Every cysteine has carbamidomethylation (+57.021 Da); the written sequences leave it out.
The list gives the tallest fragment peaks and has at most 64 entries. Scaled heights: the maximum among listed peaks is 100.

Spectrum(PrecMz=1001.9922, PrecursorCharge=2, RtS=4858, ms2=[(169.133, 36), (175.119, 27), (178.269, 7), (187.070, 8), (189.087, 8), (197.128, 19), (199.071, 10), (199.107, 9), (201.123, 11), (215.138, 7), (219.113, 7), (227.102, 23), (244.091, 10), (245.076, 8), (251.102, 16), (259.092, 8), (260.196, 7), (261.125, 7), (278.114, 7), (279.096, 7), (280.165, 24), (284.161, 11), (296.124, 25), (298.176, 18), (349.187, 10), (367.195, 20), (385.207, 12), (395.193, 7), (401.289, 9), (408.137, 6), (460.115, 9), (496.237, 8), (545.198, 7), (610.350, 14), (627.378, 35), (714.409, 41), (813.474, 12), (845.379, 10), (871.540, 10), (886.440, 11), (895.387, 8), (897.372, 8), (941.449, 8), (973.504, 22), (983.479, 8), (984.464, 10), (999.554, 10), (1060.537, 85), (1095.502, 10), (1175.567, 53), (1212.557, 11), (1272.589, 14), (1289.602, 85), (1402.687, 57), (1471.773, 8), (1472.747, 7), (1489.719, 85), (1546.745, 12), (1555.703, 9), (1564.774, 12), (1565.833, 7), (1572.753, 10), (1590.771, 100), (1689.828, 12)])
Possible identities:
- ESPVTSLNDSCVSPELLR - 0.99
Chemical formula: C83H139N23O32S
Theoretical neutral mass: 2001.9677 Da
Error: +1.1 ppm
Cleavages seen: 13 of 17
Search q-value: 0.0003
Matched peaks: [(175.119, "y1+"), (401.289, "y3+"), (627.378, "y5+"), (714.409, "y6+"), (813.474, "y7+"), (973.504, "y8+"), (1060.537, "y9+"), (1175.567, "y10+"), (1289.602, "y11+"), (1402.687, "y12+"), (1489.719, "y13+"), (1590.771, "y14+"), (1689.828, "y15+"), (610.350, "y5-NH3+"), (1272.589, "y11-NH3+"), (1572.753, "y14-H2O+"), (199.071, "b2-H2O+"), (296.124, "b3-H2O+"), (395.193, "b4-H2O+"), (496.237, "b5-H2O+"), (189.087, "a2+"), (169.133, "int PV-CO"), (197.128, "int PV"), (199.107, "int PE-CO"), (201.123, "int VT"), (227.102, "int PE"), (280.165, "int PVT-H2O"), (284.161, "int SPV"), (298.176, "int PVT"), (385.207, "int SPVT")]

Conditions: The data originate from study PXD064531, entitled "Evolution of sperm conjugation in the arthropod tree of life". Experimental condition: organism: Cuerna striata; material: spermatostyles (pooled from several males); extract: SDS-PAGE gel slice, in-gel tryptic digest; fraction: gel slice 4. The digesting enzyme was trypsin. The instrument used was Orbitrap Fusion Lumos.